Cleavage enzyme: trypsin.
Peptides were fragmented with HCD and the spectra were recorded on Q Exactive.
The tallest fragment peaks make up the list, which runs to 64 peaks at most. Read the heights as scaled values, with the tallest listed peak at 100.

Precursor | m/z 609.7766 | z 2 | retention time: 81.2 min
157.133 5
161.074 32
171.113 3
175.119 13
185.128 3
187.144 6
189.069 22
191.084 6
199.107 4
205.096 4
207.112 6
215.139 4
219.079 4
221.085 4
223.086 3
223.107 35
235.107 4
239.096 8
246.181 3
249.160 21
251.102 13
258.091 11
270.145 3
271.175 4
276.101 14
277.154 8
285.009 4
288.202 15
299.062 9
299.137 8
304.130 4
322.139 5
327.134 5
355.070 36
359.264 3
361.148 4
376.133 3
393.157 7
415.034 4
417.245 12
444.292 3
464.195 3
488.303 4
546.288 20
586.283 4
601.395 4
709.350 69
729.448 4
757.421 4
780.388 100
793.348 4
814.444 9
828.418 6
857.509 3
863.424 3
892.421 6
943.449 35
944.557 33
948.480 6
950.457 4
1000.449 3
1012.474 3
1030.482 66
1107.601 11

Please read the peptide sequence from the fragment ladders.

The 2+ precursor at m/z 609.7766 corresponds to a neutral mass of 1217.539 Da.

The y series is read from the C-terminus and starts from water plus a proton (19.018):
y1 175.119: +156.101 = R
y2 288.202: +113.083 = L/I
y3 417.245: +129.043 = E
y4 546.288: +129.043 = E
y5 709.350: +163.062 = Y
y6 780.388: +71.038 = A
y7 943.449: +163.061 = Y
y8 1030.482: +87.033 = S
Gap between the last y ion and the whole peptide (MH+): 188.06 = a gap that may be G + M, or S + T (this step gives no order)

b ladder from the N-terminus, baseline proton = 1.007:
b2 189.069: +188.062 = a gap that may be G + M, or S + T (this step gives no order)
b3 276.101: +87.032 = S

That gives [gap 188.062]SYAYEELR; these steps do not settle the rest. I and L are not distinguished.

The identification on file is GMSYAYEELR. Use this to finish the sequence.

Gap 188.062 -> GM (188.062)
Peptide mass: 1217.539 Da (calculated).

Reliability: 0.99
Fragment assignments: y1 at 175.119 | y2 at 288.202 | y3 at 417.245 | y4 at 546.288 | y5 at 709.350 | y6 at 780.388 | y7 at 943.449 | y8 at 1030.482 | b2 at 189.069 | b3 at 276.101 | y2-17 at 271.175 | y8-18 at 1012.474 | b3-18 at 258.091 | a2 at 161.074 | int MS-28 at 191.084 | int YA-28 at 207.112 | int MS at 219.079 | int SY-28 at 223.107 | int YA at 235.107 | int SY at 251.102 | int SYA-18 at 304.130 | int SYA at 322.139